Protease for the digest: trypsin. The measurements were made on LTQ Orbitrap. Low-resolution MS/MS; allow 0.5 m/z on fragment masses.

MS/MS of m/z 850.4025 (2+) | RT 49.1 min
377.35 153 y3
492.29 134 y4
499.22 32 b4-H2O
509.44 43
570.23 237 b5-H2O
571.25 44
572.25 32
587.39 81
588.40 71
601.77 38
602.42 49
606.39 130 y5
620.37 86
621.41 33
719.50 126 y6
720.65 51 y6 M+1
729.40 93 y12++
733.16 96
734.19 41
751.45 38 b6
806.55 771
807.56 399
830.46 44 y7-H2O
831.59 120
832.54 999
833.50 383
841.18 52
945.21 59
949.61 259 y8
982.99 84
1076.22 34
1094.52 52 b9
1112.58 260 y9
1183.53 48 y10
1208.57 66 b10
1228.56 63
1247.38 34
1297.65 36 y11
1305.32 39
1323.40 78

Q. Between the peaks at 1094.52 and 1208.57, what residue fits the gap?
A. The observed gap, 114.05, agrees with the residue mass of asparagine (N), 114.04.

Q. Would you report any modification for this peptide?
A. Yes, the following: carbamidomethylation on C3 and a heavy SILAC label on R14.

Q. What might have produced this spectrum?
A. EIC(cam)NAYTELNDPVR(+6), firm, 99%

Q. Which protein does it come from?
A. Lysine--tRNA ligase (Kars1, Q99MN1), residues 492 to 505.